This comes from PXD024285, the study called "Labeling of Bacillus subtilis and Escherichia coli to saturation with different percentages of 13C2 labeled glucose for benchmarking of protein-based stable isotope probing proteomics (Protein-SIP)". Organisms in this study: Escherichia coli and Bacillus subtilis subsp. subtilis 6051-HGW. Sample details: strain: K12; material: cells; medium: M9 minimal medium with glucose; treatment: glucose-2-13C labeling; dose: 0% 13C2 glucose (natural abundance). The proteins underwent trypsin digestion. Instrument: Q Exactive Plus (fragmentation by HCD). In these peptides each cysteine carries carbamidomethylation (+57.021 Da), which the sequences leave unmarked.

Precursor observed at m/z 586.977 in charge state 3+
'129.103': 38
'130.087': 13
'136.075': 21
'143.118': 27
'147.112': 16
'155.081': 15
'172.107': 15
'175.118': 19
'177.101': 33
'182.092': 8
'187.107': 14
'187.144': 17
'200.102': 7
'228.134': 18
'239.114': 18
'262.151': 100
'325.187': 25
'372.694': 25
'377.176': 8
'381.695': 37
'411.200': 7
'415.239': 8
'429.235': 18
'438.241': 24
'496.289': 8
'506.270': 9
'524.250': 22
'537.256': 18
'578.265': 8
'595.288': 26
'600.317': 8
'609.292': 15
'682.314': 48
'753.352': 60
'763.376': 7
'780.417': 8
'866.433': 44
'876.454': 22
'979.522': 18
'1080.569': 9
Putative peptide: QAGIATHTLIASAFDSR (firm)
Elemental formula: C76H123N23O25; Calculated monoisotopic mass: 1757.9060 Da; Matched intensity: 61%; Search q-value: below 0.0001; Observed mass: 1757.909 Da
Matched peaks: 172.107: a2 | 175.118: y1 | 182.092: b2-H2O | 200.102: b2 | 239.114: b3-H2O | 262.151: y2 | 377.176: y3 | 381.695: b8-H2O 2+ | 411.200: int(ATHT) | 438.241: b9-H2O 2+ | 524.250: y4 | 578.265: y5-NH3 | 595.288: y5 | 600.317: y11-H2O 2+ | 682.314: y6 | 753.352: y7 | 763.376: b8-NH3 | 780.417: y15 2+ | 866.433: y8 | 876.454: b9-NH3 | 979.522: y9 | 1080.569: y10